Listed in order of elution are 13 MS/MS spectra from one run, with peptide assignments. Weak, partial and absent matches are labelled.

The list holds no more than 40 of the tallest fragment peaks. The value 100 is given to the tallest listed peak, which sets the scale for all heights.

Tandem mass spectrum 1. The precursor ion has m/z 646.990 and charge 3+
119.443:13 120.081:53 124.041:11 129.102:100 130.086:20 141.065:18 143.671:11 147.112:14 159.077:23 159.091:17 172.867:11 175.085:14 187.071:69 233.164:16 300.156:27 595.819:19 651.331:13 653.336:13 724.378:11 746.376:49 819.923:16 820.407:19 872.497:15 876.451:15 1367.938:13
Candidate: GELFWDDGQTKDTVAKK isolated at M+1 (0.90)
Elemental formula: C86H132N22O29 | Explained intensity: 70% | Residues whose order the peaks leave open: G1-E2, D7-K16
Fragment ions: y1 = 147.11; y11 2+ = 595.82; y12 2+ = 653.34; y13 2+ = 746.38; y15 2+ = 876.45; b2 = 187.07; b3 = 300.16; y1-H2O = 129.10; y1-NH3 = 130.09; a2 = 159.08; immonium F = 120.08; immonium W = 159.09

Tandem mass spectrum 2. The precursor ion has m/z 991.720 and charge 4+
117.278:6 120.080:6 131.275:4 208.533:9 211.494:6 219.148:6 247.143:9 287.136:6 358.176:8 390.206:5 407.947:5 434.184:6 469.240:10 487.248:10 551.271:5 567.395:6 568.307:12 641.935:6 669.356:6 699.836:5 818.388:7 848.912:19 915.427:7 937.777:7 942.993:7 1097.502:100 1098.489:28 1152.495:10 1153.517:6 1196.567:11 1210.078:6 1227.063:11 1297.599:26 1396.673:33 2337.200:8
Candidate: VFLEDTGQDFPLM[+15.9949]PNEESSLPAVEKEQASTEHQSR isolated at M+2 (0.40); or VFLEDTGQDFP[+15.9949]LMPNEESSLPAVEKEQASTEHQSR isolated at M+2 (0.10)
Same sequence; the site is what is uncertain.
Fragment ions under the best match: y3 = 390.21; y8 = 915.43; y15 2+ = 848.91; y22 2+ = 1227.06; y22 3+ = 818.39; b2 = 247.14; b10 = 1152.50; y25-H2O 2+ = 1396.67; a2 = 219.15; TGQ internal = 287.14; PLM[+15.9949] internal = 358.18; immonium F = 120.08

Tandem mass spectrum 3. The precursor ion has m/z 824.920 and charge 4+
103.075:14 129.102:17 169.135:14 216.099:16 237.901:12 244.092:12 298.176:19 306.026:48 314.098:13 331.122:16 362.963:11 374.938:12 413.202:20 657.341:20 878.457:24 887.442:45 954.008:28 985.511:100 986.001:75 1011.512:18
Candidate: LPSVPTVDSVSQDPVSNM[+15.9949]SITERLEHALEK isolated at M+2 (0.55)
Fragment ions: y15 2+ = 887.44; y17 2+ = 985.51; y17 3+ = 657.34; b3 = 298.18; y1-H2O = 129.10; b9-H2O = 878.46; PTVD internal = 413.20

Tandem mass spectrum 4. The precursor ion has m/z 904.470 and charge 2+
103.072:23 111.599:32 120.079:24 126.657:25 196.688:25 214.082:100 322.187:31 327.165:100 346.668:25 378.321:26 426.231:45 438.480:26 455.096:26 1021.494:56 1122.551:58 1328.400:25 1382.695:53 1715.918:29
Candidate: [+42.0106]-GNLVFLTGSAQNIEFR (0.40)
Fragment ions: y2 = 322.19; y9 = 1021.49; y10 = 1122.55; y12 = 1382.70; b2 = 214.08; b3 = 327.17; b4 = 426.23; immonium F = 120.08

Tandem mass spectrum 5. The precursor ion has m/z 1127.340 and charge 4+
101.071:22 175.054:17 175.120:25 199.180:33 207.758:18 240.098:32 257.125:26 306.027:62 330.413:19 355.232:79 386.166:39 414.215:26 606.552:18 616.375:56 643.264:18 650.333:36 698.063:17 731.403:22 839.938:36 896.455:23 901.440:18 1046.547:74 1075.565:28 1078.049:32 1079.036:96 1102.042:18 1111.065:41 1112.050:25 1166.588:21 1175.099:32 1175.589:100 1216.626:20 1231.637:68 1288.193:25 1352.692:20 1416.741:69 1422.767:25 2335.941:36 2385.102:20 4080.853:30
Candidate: LLQLKSEEM[+15.9949]QTVQQEQLLQETQALQQSFLSEKDSLLQR isolated at M+2 (0.80); or LLQLKSEEM[+15.9949]QTVQQEQ[+0.9840]LLQETQALQQSFLSEKDSLLQR isolated at M+1 (0.10)
Either deamidation, or the instrument picked a heavier isotope.
Fragment ions under the best match: y1 = 175.12; y5 = 616.38; y6 = 731.40; y9 = 1075.57; y12 = 1422.77; y14 2+ = 839.94; y18 2+ = 1046.55; y19 2+ = 1111.07; y20 2+ = 1175.10; y21 2+ = 1231.64; y22 2+ = 1288.19; b3 = 355.23; b10 = 1216.63; b12 = 1416.74; b15 2+ = 901.44; y20-NH3 2+ = 1166.59; b11-H2O 2+ = 650.33; a2 = 199.18; QQ internal = 257.13; QQE internal = 386.17; immonium Q = 101.07

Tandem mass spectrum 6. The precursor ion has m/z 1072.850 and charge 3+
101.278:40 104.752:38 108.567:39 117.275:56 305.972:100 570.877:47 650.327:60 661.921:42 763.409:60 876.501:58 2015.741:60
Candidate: VMSSLC[+57.0215]TITDHLDTQYDASSLILSMASVR isolated at M+2 (0.45); or VMSSLC[+57.0215]TITDHLDTQ[+0.9840]YDASSLILSMASVR isolated at M+1 (0.15)
Either deamidation, or the instrument picked a heavier isotope.
Fragment ions under the best match: y6 = 650.33; y7 = 763.41; y8 = 876.50

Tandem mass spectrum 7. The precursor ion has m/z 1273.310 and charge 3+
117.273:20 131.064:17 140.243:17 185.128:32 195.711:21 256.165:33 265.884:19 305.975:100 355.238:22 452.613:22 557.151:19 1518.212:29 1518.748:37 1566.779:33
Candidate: ALALDEAVSQSTQITEFHDKIEPMLETLENLSSR isolated at M+2 (0.60)
Fragment ions: y13 = 1518.75; y27 2+ = 1566.78; b2 = 185.13; b3 = 256.17

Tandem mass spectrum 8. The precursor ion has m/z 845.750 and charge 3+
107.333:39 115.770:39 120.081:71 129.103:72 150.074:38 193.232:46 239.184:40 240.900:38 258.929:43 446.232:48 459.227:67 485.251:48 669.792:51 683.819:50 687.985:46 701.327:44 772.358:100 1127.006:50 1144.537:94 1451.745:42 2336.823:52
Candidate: M[+15.9949]GKLEQVDVNLFC[+57.0215]LVATDFYR isolated at M+1 (0.45); or M[+15.9949]GKLEQVDVN[+0.9840]LFC[+57.0215]LVATDFYR (0.45)
Either deamidation, or the instrument picked a heavier isotope.
Fragment ions under the best match: y3 = 485.25; y5 = 701.33; y6 = 772.36; y9 = 1144.54; b8 2+ = 459.23; immonium F = 120.08

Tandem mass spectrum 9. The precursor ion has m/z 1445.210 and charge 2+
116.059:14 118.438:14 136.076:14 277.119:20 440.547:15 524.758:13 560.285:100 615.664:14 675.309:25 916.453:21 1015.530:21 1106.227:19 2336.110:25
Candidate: TTYFEIFTAGAGTGEVEVVIQDPMGQK isolated at M+1 (0.60)
Fragment ions: y5 = 560.29; y6 = 675.31; y8 = 916.45; y9 = 1015.53; FE internal = 277.12; immonium Y = 136.08

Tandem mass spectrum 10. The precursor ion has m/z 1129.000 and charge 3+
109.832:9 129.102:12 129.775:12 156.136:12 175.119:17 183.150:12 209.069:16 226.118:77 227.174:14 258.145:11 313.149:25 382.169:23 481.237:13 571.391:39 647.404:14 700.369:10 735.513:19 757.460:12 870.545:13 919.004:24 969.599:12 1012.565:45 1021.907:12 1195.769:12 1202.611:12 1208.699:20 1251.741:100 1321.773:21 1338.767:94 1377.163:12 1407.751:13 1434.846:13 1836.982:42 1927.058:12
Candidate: LLMDINLKAPVIIIPQSSVSPNAVIADLGLIR isolated at M+1 (0.90)
Elemental formula: C154H267N39O43S | Explained intensity: 72% | Residues whose order the peaks leave open: M3-N6, L7-A9, P10-V11, P15-V19, P21-A23, A26-D27, L28-I31
Fragment ions: y1 = 175.12; y5 = 571.39; y7 = 757.46; y8 = 870.55; y9 = 969.60; y12 = 1251.74; y13 = 1338.77; y18 = 1836.98; y18 2+ = 919.00; b2 = 227.17; b6 = 700.37; b9 = 1012.57; b11 = 1208.70; b12 = 1321.77; b13 = 1434.85; PQ internal = 226.12; PQS internal = 313.15

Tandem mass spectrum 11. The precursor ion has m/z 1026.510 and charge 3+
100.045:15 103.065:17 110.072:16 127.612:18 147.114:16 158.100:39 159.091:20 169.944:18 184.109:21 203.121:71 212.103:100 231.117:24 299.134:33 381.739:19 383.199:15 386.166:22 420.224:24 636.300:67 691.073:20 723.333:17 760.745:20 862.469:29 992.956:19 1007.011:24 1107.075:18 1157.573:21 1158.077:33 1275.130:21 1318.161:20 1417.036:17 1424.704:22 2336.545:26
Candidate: MVPN[+0.9840]SSFTSLSSAAIDHQIEVLLSEWSK (0.50); or MVPNSSFTSLSSAAIDHQIEVLLSEWSK isolated at M+1 (0.35)
Either deamidation, or the instrument picked a heavier isotope.
Fragment ions under the best match: y1 = 147.11; y3 = 420.22; y5 = 636.30; y7 = 862.47; y18 2+ = 1007.01; y20 2+ = 1107.08; y24 2+ = 1318.16; b2 = 231.12; a2 = 203.12; immonium H = 110.07; immonium W = 159.09

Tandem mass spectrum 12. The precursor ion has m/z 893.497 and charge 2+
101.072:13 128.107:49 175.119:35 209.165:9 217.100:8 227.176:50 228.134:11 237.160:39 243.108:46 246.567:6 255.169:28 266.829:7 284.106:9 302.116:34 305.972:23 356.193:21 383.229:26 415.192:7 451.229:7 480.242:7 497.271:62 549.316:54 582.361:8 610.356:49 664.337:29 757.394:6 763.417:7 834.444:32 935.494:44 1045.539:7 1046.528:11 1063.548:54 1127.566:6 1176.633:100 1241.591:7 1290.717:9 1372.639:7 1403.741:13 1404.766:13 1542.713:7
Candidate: [+42.0106]-LVQNIIQTAVDQFVR (0.85)
Elemental formula: C80H132N22O24 | Explained intensity: 83% | Residues whose order the peaks leave open: L1-V2, Q12-V14
Fragment ions: y1 = 175.12; y4 = 549.32; y5 = 664.34; y6 = 763.42; y7 = 834.44; y8 = 935.49; y9 = 1063.55; y10 = 1176.63; y12 = 1403.74; b2 = 255.17; b3 = 383.23; b4 = 497.27; b5 = 610.36; y9-H2O = 1045.54; y9-NH3 = 1046.53; b2-H2O = 237.16; b4-NH3 = 480.24; a1 = 128.11; a2 = 227.18; a5 = 582.36; VQ internal = 228.13; QN internal = 243.11; QNI internal = 356.19; immonium Q = 101.07

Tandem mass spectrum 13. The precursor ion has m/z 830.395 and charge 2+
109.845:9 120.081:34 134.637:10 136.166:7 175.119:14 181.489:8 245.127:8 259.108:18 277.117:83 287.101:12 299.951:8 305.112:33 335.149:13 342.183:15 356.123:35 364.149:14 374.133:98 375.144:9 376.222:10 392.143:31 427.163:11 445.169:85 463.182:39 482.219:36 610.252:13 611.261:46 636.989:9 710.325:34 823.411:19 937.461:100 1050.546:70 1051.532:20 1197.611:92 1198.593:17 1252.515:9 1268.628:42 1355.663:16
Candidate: [+42.0106]-DFSAFINLVEFC[+57.0215]R (0.90)
Elemental formula: C76H110N18O22S | Explained intensity: 82% | Residues whose order the peaks leave open: D1-F2
Fragment ions: y1 = 175.12; y2 = 335.15; y3 = 482.22; y4 = 611.26; y5 = 710.33; y6 = 823.41; y7 = 937.46; y8 = 1050.55; y9 = 1197.61; y10 = 1268.63; y11 = 1355.66; b2 = 305.11; b3 = 392.14; b4 = 463.18; b5 = 610.25; b2-H2O = 287.10; b3-H2O = 374.13; b4-H2O = 445.17; a2 = 277.12; a3 = 364.15; immonium F = 120.08

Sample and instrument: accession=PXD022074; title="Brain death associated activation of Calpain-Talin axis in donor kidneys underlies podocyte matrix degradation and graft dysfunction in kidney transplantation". Sample origin: Homo sapiens. Sample details: run type: fraction series; material: kidney cortex biopsy, pooled; fraction: gel slice 03. The protease here was trypsin. The instrument used was Q Exactive HF.